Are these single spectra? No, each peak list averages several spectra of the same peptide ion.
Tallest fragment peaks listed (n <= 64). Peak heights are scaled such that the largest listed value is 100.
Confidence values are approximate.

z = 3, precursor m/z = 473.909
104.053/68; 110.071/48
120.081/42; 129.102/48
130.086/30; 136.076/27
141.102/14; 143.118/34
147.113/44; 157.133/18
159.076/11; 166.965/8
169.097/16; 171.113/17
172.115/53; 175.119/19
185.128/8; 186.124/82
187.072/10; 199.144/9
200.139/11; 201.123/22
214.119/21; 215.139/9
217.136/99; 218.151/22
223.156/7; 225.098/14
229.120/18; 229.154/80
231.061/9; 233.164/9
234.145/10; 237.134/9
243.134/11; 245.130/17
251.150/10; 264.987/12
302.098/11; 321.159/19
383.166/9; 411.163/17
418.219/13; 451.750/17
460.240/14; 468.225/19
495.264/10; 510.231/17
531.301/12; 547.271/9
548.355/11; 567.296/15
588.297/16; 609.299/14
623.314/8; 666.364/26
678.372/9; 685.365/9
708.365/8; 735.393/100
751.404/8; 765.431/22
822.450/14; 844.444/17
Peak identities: 147.113 is y(1) | 218.151 is y(2) | 321.159 is y(3) | 468.225 is y(4) | 567.296 is y(5) | 666.364 is y(6) | 765.431 is y(7) | 451.750 is y(8)++ | 495.264 is y(9)++ | 588.297 is y(11)++ | 245.130 is b(2) | 129.102 is y(1)-H2O | 130.086 is y(1)-NH3 | 200.139 is y(2)-H2O | 201.123 is y(2)-NH3 | 217.136 is a(2) | 411.163 is DASH internal | 104.053 is imm. M | 110.071 is imm. H | 120.081 is imm. F
Matches:
- MLDASHVVVFCAK (99%)
Modifications: none | Calculated mass: 1418.7050 Da | Share of listed intensity explained: 43% | Order not fixed by the main ion series: M1-L2, D3-A4

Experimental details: Derived from Escherichia coli. Frag. method: HCD.